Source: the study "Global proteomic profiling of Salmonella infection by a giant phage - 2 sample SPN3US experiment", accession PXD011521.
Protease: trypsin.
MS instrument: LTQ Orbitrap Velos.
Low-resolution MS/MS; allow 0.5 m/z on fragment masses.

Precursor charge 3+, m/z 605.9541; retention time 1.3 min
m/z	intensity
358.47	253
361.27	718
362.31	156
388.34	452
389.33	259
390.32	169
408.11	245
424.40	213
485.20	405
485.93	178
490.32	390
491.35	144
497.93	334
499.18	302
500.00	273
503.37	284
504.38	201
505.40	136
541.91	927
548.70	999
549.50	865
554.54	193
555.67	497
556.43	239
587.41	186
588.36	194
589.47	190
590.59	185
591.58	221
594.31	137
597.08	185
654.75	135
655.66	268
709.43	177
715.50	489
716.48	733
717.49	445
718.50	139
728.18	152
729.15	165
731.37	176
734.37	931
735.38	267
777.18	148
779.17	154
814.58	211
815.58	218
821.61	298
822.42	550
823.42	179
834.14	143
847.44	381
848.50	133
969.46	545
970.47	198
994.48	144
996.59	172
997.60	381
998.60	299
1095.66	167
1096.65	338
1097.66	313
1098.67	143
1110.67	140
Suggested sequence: TSASQYALFLEDEWR [65%]; else TSASQYALFIEDEWR [30%]
Mass alone cannot separate the I and L versions.
Precursor neutral mass: 1814.840 Da
Peak labels for the first candidate:
361.27	y2 +WR
490.32	y3 +E
734.37	y5 +ED
847.44	y6 +L
424.40	y6^2
994.48	y7 +F
497.93	y7^2
554.54	y8^2 +L
779.17	y12^2
814.58	y13^2 +A
709.43	b7
822.42	b8 +L
969.46	b9 +F
485.20	b9^2
541.91	b10^2 +L
821.61	b14^2
362.31	y2 iso1
491.35	y3 iso1
823.42	b8 iso1
848.50	y6 iso1
970.47	b9 iso1